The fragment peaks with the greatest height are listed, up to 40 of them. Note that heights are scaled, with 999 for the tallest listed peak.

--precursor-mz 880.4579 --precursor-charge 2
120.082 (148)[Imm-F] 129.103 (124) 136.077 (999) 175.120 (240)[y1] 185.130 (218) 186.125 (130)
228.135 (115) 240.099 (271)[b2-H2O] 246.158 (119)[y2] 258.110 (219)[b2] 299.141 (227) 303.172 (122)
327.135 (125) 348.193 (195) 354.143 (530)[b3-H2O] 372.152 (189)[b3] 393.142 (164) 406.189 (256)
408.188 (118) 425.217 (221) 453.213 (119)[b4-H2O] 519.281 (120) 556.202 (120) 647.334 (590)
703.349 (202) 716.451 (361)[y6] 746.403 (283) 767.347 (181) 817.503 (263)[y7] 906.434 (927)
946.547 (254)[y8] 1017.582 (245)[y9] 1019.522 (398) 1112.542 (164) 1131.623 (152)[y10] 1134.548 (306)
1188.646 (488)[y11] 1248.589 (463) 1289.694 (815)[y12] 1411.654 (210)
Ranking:
1) EQNVTGNAETPFLLAR 0.99
Mods: none
Formula: C76H122N22O26
Theoretical neutral mass: 1758.8901 Da
Precursor mass error: +6.4 ppm
Matched intensity: 39%
Backbone bonds with an ion: 11 of 15
Precursor neutral mass: 1758.901 Da
Order taken from the database: E1-Q2, P11-L14

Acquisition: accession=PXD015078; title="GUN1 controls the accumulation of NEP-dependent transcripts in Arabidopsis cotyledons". The biological material was derived from Arabidopsis thaliana. Sample conditions: strain: Col-0; genotype: wild type; material: seedlings (cotyledons); treatment: lincomycin; time: 6 days after sowing; extract: soluble protein fraction. Protein digestion was performed with trypsin. The data come from Q Exactive.